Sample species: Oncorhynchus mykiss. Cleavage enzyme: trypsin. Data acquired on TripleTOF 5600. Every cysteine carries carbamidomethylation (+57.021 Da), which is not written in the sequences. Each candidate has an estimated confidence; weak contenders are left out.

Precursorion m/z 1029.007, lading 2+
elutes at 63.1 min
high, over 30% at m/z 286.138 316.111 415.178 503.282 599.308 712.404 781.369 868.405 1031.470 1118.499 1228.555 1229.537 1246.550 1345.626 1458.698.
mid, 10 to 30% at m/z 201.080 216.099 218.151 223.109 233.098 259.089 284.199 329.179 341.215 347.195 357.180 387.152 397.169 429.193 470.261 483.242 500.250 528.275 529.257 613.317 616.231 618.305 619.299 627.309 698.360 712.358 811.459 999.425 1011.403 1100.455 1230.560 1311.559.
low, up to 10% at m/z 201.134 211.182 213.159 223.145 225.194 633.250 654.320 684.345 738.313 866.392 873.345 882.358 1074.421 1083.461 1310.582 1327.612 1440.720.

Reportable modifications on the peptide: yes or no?
No, there is none to report.

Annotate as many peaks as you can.
218.15: y_2 +AK, 347.20: y_3 +E, 503.28: y_5 +GV, 618.31: y_6 +D, 781.37: y_7 +Y, 868.41: y_8 +S, 1031.47: y_9 +Y, 1118.50: y_10 +S, 1246.55: y_11 +Q, 1345.63: y_12 +V, 1458.70: y_13 +L, 284.20: b_3 +AIV, 341.22: b_4 +G, 470.26: b_5 +E, 599.31: b_6 +E, 811.46: b_8 +LV, 329.18: y_3-H2O, 1228.56: y_11-H2O, 1229.54: y_11-NH3, 1327.61: y_12-H2O, 1440.72: y_13-H2O, 213.16: internal IV, 216.10: internal QS, 286.14: internal VGE, 316.11: internal GEE, 357.18: internal GVEA

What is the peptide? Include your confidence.
1) AIVGEELVQSYSYDGVEAK | 99%

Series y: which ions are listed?
y2, y3, y5, y6, y7, y8, y9, y10, y11, y12 and y13.

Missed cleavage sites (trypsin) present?
The peptide contains none.

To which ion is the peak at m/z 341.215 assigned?
m/z 341.215 is due to b_4, that is, the first 4 residues (AIVG), charge 1+.

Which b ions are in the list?
b3, b4, b5, b6 and b8.